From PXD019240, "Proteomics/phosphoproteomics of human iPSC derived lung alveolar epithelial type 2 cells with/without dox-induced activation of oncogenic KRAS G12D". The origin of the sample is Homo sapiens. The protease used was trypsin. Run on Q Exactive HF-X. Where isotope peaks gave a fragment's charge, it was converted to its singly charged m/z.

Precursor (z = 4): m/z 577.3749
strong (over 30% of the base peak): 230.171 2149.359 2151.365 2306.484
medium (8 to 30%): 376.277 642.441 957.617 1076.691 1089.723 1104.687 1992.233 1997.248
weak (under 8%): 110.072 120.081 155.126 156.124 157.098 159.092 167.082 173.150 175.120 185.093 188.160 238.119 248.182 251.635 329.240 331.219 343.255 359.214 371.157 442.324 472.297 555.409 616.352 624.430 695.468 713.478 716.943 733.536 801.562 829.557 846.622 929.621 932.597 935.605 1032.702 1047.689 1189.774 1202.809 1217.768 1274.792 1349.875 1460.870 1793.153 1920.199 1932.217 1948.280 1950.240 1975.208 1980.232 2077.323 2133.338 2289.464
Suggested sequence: [TMT6plex]-ELK[TMT6plex]QFLGWLK[TMT6plex]K[TMT6plex] [0.99]
Chemical formula: C100[13C]16H188N20[15N]4O23
Precursor error: +0.3 ppm
Intensity explained: 48%
From protein: Cytokine receptor-like factor 1 (CRLF1, O75462)
Position in protein: 366-376
Residues the ladder does not order: none
Peak labels: y1+ 376.277, y2+ 733.536, y3+ 846.622, y4+ 1032.702, y5+ 1089.723, y6+ 1202.809, y7+ 1349.875, y10+ 1948.280, b1+ 359.214, b2+ 472.297, b3+ 829.557, b4+ 957.617, b5+ 1104.687, b6+ 1217.768, b7+ 1274.792, b8+ 1460.870, a1+ 331.219, a3+ 801.562, a4+ 929.621, a5+ 1076.691, a6+ 1189.774, parent+ 2306.484, imm. F 120.081, imm. W 159.092, cleaved tag 230.171